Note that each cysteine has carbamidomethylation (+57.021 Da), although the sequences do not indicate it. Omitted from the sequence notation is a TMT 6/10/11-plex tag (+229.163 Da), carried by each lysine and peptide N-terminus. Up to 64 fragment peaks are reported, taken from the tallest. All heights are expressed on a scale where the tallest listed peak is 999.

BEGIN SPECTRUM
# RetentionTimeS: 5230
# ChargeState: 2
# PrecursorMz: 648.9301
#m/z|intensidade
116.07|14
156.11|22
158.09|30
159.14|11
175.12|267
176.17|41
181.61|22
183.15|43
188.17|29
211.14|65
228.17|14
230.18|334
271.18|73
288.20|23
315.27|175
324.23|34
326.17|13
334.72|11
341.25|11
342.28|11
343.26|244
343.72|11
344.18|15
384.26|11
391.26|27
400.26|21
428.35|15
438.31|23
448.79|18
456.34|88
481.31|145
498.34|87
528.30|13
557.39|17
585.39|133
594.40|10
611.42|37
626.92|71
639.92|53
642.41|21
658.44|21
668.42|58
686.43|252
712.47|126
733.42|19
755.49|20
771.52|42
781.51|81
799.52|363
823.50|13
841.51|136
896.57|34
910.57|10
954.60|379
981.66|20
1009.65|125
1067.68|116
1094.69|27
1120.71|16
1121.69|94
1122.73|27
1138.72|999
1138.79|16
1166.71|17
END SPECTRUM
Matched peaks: 175.12 (y(1)) | 288.20 (y(2)) | 498.34 (y(4)) | 611.42 (y(5)) | 712.47 (y(6)) | 841.51 (y(7)) | 954.60 (y(8)) | 343.26 (b(1)) | 456.34 (b(2)) | 585.39 (b(3)) | 686.43 (b(4)) | 799.52 (b(5)) | 896.57 (b(6)) | 1009.65 (b(7)) | 1122.73 (b(8)) | 158.09 (y(1)-NH3) | 271.18 (y(2)-NH3) | 384.26 (y(3)-NH3) | 481.31 (y(4)-NH3) | 594.40 (y(5)-NH3) | 823.50 (y(7)-H2O) | 668.42 (b(4)-H2O) | 781.51 (b(5)-H2O) | 315.27 (a(1)) | 428.35 (a(2)) | 557.39 (a(3)) | 658.44 (a(4)) | 771.52 (a(5)) | 981.66 (a(7)) | 639.92 (precursor-H2O++) | 183.15 (internal LP-CO) | 211.14 (internal LP) | 324.23 (internal LPL) | 326.17 (internal IET-H2O) | 344.18 (internal IET)
Peptide: IIETLPLLR [0.99]
Modifications: only the fixed ones
Formula: C58[13C]4H110N13[15N]O15
Bonds covered: 8 of 8
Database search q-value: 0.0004
From protein: Pantothenate synthetase (panC, Q8X930)
Taxon: Escherichia coli
Precursor neutral mass: 1295.846 Da

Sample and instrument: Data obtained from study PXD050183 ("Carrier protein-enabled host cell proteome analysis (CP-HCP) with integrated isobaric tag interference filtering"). Sampled organism(s): Escherichia coli. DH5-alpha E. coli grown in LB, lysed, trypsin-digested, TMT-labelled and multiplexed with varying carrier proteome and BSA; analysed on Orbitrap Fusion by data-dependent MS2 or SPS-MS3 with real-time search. Recorded for this sample: strain: DH5-alpha; material: cell lysate digest; medium: LB broth. Cleaved with trypsin. The measurements used Orbitrap Fusion as the mass spectrometer and HCD for fragmentation.